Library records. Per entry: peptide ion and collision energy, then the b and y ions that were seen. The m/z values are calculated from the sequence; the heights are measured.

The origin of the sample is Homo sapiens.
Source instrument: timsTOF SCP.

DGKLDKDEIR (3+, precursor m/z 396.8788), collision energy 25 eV
288.203	37 [y2]
301.151	15 [b3]
329.182	22 [b6++]
330.687	22 [y5++]
386.695	19 [b7++]
388.201	22 [y6++]
414.235	16 [b4]
417.246	78 [y3]
444.743	38 [y7++]
508.790	19 [y8++]
529.262	41 [b5]
532.273	100 [y4]
537.301	27 [y9++]
657.357	11 [b6]
660.367	22 [y5]
772.384	9 [b7]
775.394	25 [y6]
888.479	15 [y7]

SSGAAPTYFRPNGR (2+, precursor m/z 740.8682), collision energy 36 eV
303.130	36 [b4]
346.183	30 [y3]
374.167	100 [b5]
443.236	38 [y4]
471.220	88 [b6]
572.267	37 [b7]
909.469	36 [y7]
1107.569	27 [y9]

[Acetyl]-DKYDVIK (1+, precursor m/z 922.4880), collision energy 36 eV
359.265	47 [y3]
449.203	63 [b3]
564.230	56 [b4]
663.298	84 [b5]
776.383	100 [b6]

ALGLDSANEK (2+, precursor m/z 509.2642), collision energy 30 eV
390.198	100 [y3]
461.235	37 [y4]
548.267	45 [y5]
663.294	67 [y6]
776.378	40 [y7]
833.400	52 [y8]
871.416	70 [b9]
946.484	14 [y9]

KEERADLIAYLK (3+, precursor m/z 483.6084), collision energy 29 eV
260.197	16 [y2]
365.180	58 [b6++]
421.722	47 [b7++]
423.260	20 [y3]
478.264	100 [b8++]
494.297	20 [y4]
513.783	47 [b9++]
531.819	34 [y9++]
543.289	19 [b4]
595.314	34 [b10++]
596.340	61 [y10++]
607.381	42 [y5]
614.326	19 [b5]
660.862	38 [y11++]
720.465	29 [y6]
729.353	28 [b6]
835.492	19 [y7]
842.437	57 [b7]
1026.558	20 [b9]

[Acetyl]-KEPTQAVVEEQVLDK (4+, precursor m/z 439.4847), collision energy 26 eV
349.179	41 [b6++]
398.714	79 [b7++]
448.248	92 [b8++]
480.256	100 [y8++]
529.790	86 [y9++]
796.420	21 [b7]
959.504	26 [y8]
1058.573	66 [y9]

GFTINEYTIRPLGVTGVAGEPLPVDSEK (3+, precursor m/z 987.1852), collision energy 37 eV
276.155	24 [y2]
363.187	63 [y3]
419.229	47 [b4]
442.740	41 [y8++]
478.214	91 [y4]
533.272	69 [b5]
649.335	100 [y13++]
662.314	45 [b6]
674.336	80 [y6]
699.859	29 [y14++]
825.378	52 [b7]
884.472	64 [y8]
909.991	78 [b17++]
945.510	62 [b18++]
961.023	71 [y19++]
1038.542	42 [b20++]
1039.510	49 [b9]
1070.536	47 [y10]
1141.573	50 [y11]
1149.621	50 [y22++]
1195.611	59 [b10]

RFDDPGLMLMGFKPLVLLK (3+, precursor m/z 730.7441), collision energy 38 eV
260.197	54 [y2]
373.281	35 [y3]
401.198	100 [b7++]
419.204	25 [b3]
466.718	49 [b8++]
472.349	44 [y4]
479.328	48 [y8++]
507.839	48 [y9++]
534.231	59 [b4]
573.359	33 [y10++]
585.433	23 [y5]
617.291	41 [b11++]
629.901	48 [y11++]
682.486	71 [y6]
688.305	79 [b6]
780.474	39 [y14++]
801.389	41 [b7]
803.399	34 [b14++]
810.581	40 [y7]
829.001	47 [y15++]
859.941	39 [b15++]
886.514	24 [y16++]
909.476	46 [b16++]
932.429	35 [b8]
957.650	20 [y8]
966.018	39 [b17++]
1014.671	29 [y9]
1022.560	41 [b18++]
1045.514	11 [b9]
1145.712	25 [y10]
1176.554	27 [b10]
1233.575	24 [b11]
1380.644	17 [b12]

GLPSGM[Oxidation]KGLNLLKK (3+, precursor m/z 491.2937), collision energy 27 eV
275.208	60 [y2]
308.213	18 [y5++]
355.198	12 [b4]
372.689	9 [b8++]
388.292	12 [y3]
412.219	2 [b5]
429.231	15 [b9++]
486.253	73 [b10++]
501.376	35 [y4]
542.795	29 [b11++]
559.342	5 [y10++]
599.337	18 [b12++]
615.419	100 [y5]
663.384	10 [b13++]
744.371	5 [b8]
857.455	7 [b9]
971.498	11 [b10]
1084.582	5 [b11]
1197.666	13 [b12]

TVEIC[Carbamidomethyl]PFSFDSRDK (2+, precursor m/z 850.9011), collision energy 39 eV
330.166	63 [b3]
443.250	100 [b4]
505.273	77 [y4]
603.281	60 [b5]
620.300	48 [y5]
854.400	44 [y7]
1098.521	44 [y9]

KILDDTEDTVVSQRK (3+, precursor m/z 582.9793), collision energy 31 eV
518.305	47 [y4]
531.283	100 [y9++]
581.807	62 [y10++]
617.373	55 [y5]
686.372	89 [b6]
696.834	90 [y12++]
716.441	94 [y6]
753.376	90 [y13++]
932.516	74 [y8]

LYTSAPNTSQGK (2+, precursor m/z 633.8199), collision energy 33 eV
277.155	37 [b2]
332.193	46 [y3]
378.202	36 [b3]
419.225	7 [y4]
520.273	3 [y5]
536.271	24 [b5]
634.315	38 [y6]
731.368	100 [y7]
802.405	15 [y8]
889.437	19 [y9]
990.485	75 [y10]